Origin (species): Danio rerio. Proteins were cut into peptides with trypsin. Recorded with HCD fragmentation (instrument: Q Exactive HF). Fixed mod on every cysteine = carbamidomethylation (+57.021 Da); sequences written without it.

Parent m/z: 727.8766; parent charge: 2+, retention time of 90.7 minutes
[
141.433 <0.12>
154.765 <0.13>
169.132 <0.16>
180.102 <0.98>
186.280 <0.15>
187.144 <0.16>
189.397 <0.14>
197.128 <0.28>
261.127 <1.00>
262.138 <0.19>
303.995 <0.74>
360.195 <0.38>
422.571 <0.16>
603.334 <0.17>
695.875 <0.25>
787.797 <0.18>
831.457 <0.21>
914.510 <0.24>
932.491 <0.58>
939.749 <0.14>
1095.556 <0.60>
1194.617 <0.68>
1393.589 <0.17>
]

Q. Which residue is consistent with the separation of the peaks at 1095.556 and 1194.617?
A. A residue mass of 99.068, that of valine (V), matches the observed gap of 99.061.

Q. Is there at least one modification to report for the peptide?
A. Yes. Modification list: oxidation on M2.

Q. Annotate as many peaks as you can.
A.
261.127  b2+
1194.617  y10+
1095.556  y9+
932.491  y8+
360.195  b3+
197.128  b2-CH4SO+
695.875  precursor-CH4SO++
831.457  y7+
262.138  y2+
603.334  y5+

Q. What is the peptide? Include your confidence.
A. LM(ox)VYTIDDLIDK [firm]